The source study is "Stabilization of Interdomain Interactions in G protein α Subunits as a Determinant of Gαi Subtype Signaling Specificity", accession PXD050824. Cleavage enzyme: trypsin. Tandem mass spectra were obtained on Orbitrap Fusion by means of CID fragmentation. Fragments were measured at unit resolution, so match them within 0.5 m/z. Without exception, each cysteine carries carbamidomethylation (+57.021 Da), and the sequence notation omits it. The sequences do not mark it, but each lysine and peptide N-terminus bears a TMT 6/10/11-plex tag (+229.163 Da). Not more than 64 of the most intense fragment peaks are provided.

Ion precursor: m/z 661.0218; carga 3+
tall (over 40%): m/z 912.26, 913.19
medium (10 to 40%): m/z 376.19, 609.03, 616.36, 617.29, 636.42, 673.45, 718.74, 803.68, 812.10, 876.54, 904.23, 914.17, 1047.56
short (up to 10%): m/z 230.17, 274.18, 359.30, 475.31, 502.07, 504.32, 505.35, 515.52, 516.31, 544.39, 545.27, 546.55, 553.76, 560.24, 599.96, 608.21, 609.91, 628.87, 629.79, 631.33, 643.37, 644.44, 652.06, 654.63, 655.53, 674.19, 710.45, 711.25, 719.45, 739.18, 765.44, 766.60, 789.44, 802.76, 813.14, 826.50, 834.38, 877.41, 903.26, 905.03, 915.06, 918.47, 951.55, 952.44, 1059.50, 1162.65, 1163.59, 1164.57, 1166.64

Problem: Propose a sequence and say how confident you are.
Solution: EGEQKGEEMEK
Confidence: confident, 99%
Other candidates: none

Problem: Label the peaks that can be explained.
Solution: y1 376.19, y2 505.35, b6 2+ 544.39, b3 545.27, b7 2+ 609.03, y3 636.42, b4 or b8 2+ 673.45, y8 2+ 718.74, y4 765.44, y4 M+1 766.60, b10 2+ or y10-NH3 2+ 803.68, y10 2+ 812.10, y6 951.55, y6 M+1 952.44